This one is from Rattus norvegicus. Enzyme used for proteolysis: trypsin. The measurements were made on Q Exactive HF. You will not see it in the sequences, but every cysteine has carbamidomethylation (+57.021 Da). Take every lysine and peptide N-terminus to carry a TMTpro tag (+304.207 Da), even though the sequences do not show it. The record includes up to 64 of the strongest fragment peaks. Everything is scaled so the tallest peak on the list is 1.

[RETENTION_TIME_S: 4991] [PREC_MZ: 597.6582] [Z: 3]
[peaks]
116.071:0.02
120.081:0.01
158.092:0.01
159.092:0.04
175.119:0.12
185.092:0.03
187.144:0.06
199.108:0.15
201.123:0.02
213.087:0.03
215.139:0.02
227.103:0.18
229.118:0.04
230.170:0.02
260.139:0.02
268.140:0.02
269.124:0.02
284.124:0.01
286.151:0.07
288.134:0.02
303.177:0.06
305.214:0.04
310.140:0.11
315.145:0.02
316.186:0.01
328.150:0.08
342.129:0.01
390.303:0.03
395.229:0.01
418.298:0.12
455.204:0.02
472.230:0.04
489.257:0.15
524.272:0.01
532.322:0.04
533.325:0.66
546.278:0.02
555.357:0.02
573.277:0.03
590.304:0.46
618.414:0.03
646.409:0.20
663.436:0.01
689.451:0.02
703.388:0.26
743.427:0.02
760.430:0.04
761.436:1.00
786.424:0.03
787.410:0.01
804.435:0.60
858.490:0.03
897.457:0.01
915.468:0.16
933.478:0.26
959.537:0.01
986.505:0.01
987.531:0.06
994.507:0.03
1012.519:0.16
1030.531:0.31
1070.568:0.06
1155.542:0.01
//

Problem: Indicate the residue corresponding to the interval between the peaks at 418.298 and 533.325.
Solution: Observed 115.027, residue mass 115.027, matched to aspartate (D).

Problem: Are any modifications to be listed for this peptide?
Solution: Nope.

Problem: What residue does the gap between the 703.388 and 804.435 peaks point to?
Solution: Difference 101.047, in line with threonine (T) (residue mass 101.048).

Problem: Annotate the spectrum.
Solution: {"175.12": "y1", "303.18": "y2", "489.26": "y3", "590.30": "y4", "703.39": "y5", "804.44": "y6", "933.48": "y7", "1030.53": "y8", "573.28": "y9++", "418.30": "b1", "533.33": "b2", "646.41": "b3", "761.44": "b4", "858.49": "b5", "987.53": "b6", "158.09": "y1-NH3", "286.15": "y2-NH3", "472.23": "y3-NH3", "786.42": "y6-H2O", "787.41": "y6-NH3", "915.47": "y7-H2O", "1012.52": "y8-H2O", "743.43": "b4-H2O", "1070.57": "b7-H2O", "390.30": "a1", "618.41": "a3", "959.54": "a6", "185.09": "int DP-CO", "187.14": "int TI-CO", "199.11": "int PE-CO", "201.12": "int DI-CO", "213.09": "int DP", "215.14": "int TI", "227.10": "int PE", "229.12": "int DI", "260.14": "int TW-CO", "288.13": "int TW", "310.14": "int PET-H2O", "315.15": "int WQ", "316.19": "int TIT", "328.15": "int PET", "342.13": "int DPE", "159.09": "immonium W", "305.21": "intact tag"}

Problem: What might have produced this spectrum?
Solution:
#1 LDIDPETITWQR [0.99]

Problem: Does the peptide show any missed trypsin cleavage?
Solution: Missed cleavages: none.

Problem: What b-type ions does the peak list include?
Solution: b1, b2, b3, b4, b5 and b6.

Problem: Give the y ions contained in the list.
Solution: y1, y2, y3, y4, y5, y6, y7, y8 and y9.

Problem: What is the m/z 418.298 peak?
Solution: What appears at m/z 418.298 is b1, namely the first residue (L), charge 1+.